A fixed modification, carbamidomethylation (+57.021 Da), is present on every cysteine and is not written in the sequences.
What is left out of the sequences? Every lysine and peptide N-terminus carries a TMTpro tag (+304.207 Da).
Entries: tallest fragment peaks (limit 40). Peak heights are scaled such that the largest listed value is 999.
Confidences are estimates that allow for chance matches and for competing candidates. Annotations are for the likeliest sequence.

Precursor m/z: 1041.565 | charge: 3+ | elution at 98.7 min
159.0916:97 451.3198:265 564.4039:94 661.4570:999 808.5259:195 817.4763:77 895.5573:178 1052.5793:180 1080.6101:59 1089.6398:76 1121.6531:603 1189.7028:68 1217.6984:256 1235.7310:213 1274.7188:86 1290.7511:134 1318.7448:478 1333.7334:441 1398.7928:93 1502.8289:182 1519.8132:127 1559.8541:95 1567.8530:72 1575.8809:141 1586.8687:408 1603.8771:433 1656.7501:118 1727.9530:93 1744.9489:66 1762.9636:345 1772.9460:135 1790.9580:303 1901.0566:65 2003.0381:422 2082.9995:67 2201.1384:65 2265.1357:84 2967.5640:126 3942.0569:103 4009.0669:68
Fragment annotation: Imm-W = 159.0916 | y1 = 451.3198 | y2 = 564.4039 | y3 = 661.4570 | y4 = 808.5259 | y5 = 895.5573 | b6 = 1089.6398 | y7 = 1121.6531 | a7 = 1189.7028 | b7 = 1217.6984 | a8 = 1290.7511 | b8 = 1318.7448 | y9 = 1333.7334 | b10 = 1502.8289 | y10 = 1519.8132 | a11 = 1575.8809 | b11 = 1603.8771
Peptide matches:
- RLEVTWQTPSTWPDPESFPLK 99%
PTMs: only the fixed ones; Monoisotopic mass: 3121.6734 Da; Explained intensity: 59%; Bonds covered: 12 of 20; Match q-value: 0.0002; From protein: Ciliary neurotrophic factor receptor subunit alpha (Cntfr, Q08406); Location: 221-241; Taxon: Rattus norvegicus; Measured neutral mass: 3121.673 Da

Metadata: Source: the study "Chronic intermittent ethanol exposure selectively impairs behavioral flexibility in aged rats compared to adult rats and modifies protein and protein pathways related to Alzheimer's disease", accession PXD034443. Derived from Rattus norvegicus. Experimental condition: material: hippocampus; time: young adult (8 weeks old at start); tmt mix: ethanol gavage and water gavage rats; fraction: 8. Cleaved with trypsin. These spectra were measured on Q Exactive HF.